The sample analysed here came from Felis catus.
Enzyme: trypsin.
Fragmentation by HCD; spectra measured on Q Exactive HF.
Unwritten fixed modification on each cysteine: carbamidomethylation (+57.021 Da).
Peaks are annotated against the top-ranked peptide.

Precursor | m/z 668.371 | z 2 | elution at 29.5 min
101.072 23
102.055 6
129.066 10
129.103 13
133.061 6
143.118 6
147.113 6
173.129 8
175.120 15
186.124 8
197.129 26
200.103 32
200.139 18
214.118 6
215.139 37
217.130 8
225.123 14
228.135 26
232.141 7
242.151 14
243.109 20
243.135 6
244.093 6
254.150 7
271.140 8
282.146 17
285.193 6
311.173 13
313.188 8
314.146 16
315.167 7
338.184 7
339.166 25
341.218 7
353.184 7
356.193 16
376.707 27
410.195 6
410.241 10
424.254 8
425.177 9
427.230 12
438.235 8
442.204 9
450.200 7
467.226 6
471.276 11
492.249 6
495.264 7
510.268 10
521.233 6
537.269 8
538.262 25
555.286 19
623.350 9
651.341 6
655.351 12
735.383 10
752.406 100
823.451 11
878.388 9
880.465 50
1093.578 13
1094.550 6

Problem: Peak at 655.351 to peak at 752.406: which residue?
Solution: Gap 97.055: proline (P), residue mass 97.053.

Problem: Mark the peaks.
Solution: 175.120 [y1+]; 471.276 [y5+]; 655.351 [y7+]; 752.406 [y8+]; 376.707 [y8++]; 823.451 [y9+]; 880.465 [y10+]; 1093.578 [y13+]; 243.135 [b2+]; 735.383 [y8-NH3+]; 510.268 [y12-NH3++]; 225.123 [b2-H2O+]; 282.146 [b3-H2O+]; 339.166 [b4-H2O+]; 438.235 [b5-H2O+]; 495.264 [b6-H2O+]; 102.055 [a1+]; 215.139 [a2+]; 101.072 [int(GA-CO)]; 129.066 [int(GA)]; 200.103 [int(GAA)]; 214.118 [int(GGV)]; 228.135 [int(IGG)]; 271.140 [int(GGVG)]; 353.184 [int(APPS)]

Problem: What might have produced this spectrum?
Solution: EIGGVGAPPSPGAAR, probability 90%

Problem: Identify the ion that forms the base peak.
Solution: The ion y8+ accounts for m/z 752.406: the last 8 residues (PPSPGAAR), charge 1+.

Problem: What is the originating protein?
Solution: phosphoinositide 5-phosphatase (SYNJ1, A0ABI7XMD3), residues 1140 to 1154.